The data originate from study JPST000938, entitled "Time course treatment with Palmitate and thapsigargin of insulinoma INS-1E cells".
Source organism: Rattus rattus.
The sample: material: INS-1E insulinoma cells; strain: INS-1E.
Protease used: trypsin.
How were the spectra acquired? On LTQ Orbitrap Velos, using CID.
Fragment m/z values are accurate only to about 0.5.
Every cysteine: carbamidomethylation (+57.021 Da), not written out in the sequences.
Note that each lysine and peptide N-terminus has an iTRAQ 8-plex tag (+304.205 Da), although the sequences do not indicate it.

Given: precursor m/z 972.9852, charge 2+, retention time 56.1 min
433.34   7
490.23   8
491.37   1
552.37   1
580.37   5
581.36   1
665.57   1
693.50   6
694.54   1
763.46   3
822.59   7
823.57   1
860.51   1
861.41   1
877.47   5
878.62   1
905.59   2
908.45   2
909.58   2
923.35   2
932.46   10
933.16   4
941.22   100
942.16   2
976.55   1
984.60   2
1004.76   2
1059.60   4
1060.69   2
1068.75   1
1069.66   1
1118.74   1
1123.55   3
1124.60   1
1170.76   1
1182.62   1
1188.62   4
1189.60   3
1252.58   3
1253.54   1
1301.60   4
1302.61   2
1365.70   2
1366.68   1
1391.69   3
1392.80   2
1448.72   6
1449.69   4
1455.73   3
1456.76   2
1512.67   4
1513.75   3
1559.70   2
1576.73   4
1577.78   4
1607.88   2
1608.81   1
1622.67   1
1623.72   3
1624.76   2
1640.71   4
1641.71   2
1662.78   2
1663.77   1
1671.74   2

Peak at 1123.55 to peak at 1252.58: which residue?
Peak-to-peak difference 129.03; matches glutamate (E), residue mass 129.04.

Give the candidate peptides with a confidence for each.
QFIEM(+15.99)VNGTDSEVR
Assignment confidence: firm, 99%

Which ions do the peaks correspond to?
ion	m/z
y4	490.23
b1	433.34
b4	822.59
b3	693.50
y8	877.47
b2	580.37
y13	1512.67
y10	1123.55
b10	1455.73
y11	1252.58
y7	763.46
y13 M+1	1513.75
b10 M+1	1456.76
y8 M+1	878.62
b7	1182.62
y4 M+1	491.37
y10 M+1	1124.60
b4 M+1	823.57
y11 M+1	1253.54
b2 M+1	581.36
b3 M+1	694.54

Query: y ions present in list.
y4, y7, y8, y10, y11 and y13.

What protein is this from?
RAN binding protein 9 (Ranbp9, A0A8I5Y176, Rattus norvegicus), residues 429 to 442; the same sequence is also encoded elsewhere (other genes: 1).

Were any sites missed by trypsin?
Count: 0.